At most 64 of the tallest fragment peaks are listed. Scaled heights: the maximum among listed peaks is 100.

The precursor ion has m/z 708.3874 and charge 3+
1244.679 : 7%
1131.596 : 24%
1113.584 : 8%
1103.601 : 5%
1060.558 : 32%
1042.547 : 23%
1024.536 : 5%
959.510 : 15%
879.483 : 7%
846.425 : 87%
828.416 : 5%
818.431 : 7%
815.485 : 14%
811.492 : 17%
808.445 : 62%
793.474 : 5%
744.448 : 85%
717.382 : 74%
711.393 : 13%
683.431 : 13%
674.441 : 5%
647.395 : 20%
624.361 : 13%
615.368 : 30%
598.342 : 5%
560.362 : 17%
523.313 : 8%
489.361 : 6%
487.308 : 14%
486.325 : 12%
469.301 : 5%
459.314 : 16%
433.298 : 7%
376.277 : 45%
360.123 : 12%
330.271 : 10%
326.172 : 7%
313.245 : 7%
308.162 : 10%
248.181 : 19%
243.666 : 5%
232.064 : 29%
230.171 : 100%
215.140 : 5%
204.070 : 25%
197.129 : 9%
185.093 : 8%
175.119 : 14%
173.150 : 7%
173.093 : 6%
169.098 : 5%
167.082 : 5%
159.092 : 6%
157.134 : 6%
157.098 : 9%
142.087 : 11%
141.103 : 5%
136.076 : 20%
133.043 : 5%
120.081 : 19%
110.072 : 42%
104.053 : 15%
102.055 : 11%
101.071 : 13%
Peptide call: [TMT6plex]-MQK[Succinyl]EITALAPSTM[Oxidation]K[TMT6plex]
Est. probability: 90%
PTMs: a TMT 6/10/11-plex tag on the N-terminus, succinylation on K3, oxidation on M13 and a TMT 6/10/11-plex tag on K14
Calculated monoisotopic mass: 2122.1420 Da
Precursor error: -0.7 ppm
Explained intensity: 63%
Bonds covered: 11 of 13
Order taken from the database: M1-K3
Marked peaks: 376.277 y1 | 523.313 y2 | 624.361 y3 | 711.393 y4 | 808.445 y5 | 879.483 y6 | 717.382 b3 | 846.425 b4 | 959.510 b5 | 1060.558 b6 | 1131.596 b7 | 1244.679 b8 | 459.314 y2-CH4SO | 560.362 y3-CH4SO | 647.395 y4-CH4SO | 744.448 y5-CH4SO | 815.485 y6-CH4SO | 828.416 b4-H2O | 1042.547 b6-H2O | 1113.584 b7-H2O | 818.431 a4 | 1103.601 a7 | 101.071 immonium Q | 102.055 immonium E | 104.053 immonium M | 230.171 tag ion

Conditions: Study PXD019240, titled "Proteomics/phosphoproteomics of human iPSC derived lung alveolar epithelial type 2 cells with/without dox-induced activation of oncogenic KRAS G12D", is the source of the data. In terms of species, the sample is from Homo sapiens. Sample details: strain: iPSC line with NKX2-1 GFP and SFTPC tdTomato reporters; material: iPSC-derived alveolar epithelial type 2 cells; genotype: doxycycline-inducible KRAS G12D in AAVS1; extract: whole proteome; tmt mix: doxycycline vs vehicle. Protein digestion was performed with trypsin. Analysis was carried out on Q Exactive HF-X. Where isotope peaks gave a fragment's charge, it was converted to its singly charged m/z.